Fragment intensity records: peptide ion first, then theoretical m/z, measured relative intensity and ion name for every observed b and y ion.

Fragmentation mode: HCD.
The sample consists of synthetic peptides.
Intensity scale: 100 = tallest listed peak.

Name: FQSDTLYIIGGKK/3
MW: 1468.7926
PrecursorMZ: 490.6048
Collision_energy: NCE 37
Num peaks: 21
147.1128 13 y1
251.6710 4 y5(2+)
275.2078 13 y2
276.1343 29 b2
332.2292 18 y3
363.1663 3 b3
389.2507 96 y4
389.7447 2 y7(2+)
446.2867 1 y8(2+)
478.1932 7 b4
496.8106 2 y9(2+)
502.3347 100 y5
579.2409 8 b5
597.8401 1 y11(2+)
615.4188 49 y6
692.3250 9 b6
778.4822 50 y7
855.3883 3 b7
891.5662 10 y8
992.6139 4 y9
1107.6409 2 y10

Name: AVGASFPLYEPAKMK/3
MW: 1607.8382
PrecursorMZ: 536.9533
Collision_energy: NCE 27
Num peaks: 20
147.1128 5 y1
171.1128 27 b2
228.1343 6 b3
278.1533 3 y2
287.6727 2 y5(2+)
299.1714 1 b4
406.2483 2 y3
533.2719 2 b6
538.7941 51 y9(2+)
574.3381 16 y5
612.3283 14 y10(2+)
655.8443 13 y11(2+)
691.3629 6 y12(2+)
703.3807 6 y6
719.8736 100 y13(2+)
769.4078 2 y14(2+)
866.4440 21 y7
979.5281 6 y8
1076.5809 52 y9
1223.6493 1 y10

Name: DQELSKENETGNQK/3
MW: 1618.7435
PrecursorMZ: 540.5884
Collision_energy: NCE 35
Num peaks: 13
147.1128 100 y1
244.0928 79 b2
275.1714 18 y2
373.1354 37 b3
446.2358 38 y4
524.2569 28 y9(2+)
547.2834 46 y5
567.7729 59 y10(2+)
624.3149 41 y11(2+)
676.3260 22 y6
688.8362 50 y12(2+)
790.3690 16 y7
919.4116 27 y8

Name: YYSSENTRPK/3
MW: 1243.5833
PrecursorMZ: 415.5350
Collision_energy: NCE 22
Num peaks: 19
147.1128 1 y1
244.1656 2 y2
251.1608 1 y4(2+)
308.1823 1 y5(2+)
327.1339 7 b2
372.7036 3 y6(2+)
400.2667 1 y3
414.1660 1 b3
416.2196 12 y7(2+)
459.7356 100 y8(2+)
501.1980 1 b4
501.3144 2 y4
541.2673 43 y9(2+)
549.7462 1 b9(2+)
615.3573 4 y5
630.2406 1 b5
744.3999 2 y6
831.4319 2 y7
918.4639 1 y8

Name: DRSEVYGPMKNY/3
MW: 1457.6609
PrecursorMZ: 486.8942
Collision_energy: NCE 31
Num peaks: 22
182.0812 16 y1
244.6086 1 b4(2+)
272.1353 2 b2
294.1428 1 b5(2+)
296.1241 5 y2
326.6598 38 y5(2+)
355.1705 6 y6(2+)
359.1674 2 b3
404.1852 1 b7(2+)
424.2191 16 y3
436.7022 1 y7(2+)
488.2100 63 b4
555.2595 12 y4
582.2793 2 b10(2+)
587.2784 100 b5
639.3008 5 b11(2+)
652.3123 19 y5
709.3338 21 y6
750.3417 12 b6
807.3632 18 b7
872.3971 4 y7
1035.4564 2 b9